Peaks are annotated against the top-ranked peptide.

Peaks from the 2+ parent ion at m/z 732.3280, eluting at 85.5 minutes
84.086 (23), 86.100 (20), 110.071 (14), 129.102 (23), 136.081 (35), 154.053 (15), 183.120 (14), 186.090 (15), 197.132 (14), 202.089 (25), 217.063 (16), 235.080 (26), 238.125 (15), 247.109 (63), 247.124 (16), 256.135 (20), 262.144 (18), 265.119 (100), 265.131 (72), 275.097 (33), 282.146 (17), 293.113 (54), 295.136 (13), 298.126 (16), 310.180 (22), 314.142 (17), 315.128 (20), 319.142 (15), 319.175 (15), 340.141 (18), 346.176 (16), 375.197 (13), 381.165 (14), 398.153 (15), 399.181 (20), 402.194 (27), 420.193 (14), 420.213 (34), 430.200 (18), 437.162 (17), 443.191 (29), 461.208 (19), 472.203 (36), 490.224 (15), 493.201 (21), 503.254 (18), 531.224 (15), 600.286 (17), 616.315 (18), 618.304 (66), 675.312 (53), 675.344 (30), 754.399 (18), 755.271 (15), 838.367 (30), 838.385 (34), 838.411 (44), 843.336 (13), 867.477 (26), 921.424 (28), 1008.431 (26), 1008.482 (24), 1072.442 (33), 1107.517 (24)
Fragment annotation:
y2 262.14
y4 420.21
y6 618.30
y7 675.34
y8 838.39
y10 1072.44
b2 293.11
y1-H2O 129.10
y4-H2O 402.19
y5-H2O 503.25
b4-H2O 461.21
a2 265.12
int. PTTGD 472.20
Best hit: EYVSM[Oxidation]YGPTTGDK
Estimated probability: 99%
Molecular formula: C63H94N14O24S
Theoretical neutral mass: 1462.6286 Da
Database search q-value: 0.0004
Taxon: Helicobacter pylori
Order not shown by the fragments: E1-Y2, S4-M5, P8-T9, T10-G11, D12-K13

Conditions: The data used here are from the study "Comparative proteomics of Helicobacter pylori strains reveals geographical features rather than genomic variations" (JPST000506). The proteins underwent trypsin digestion.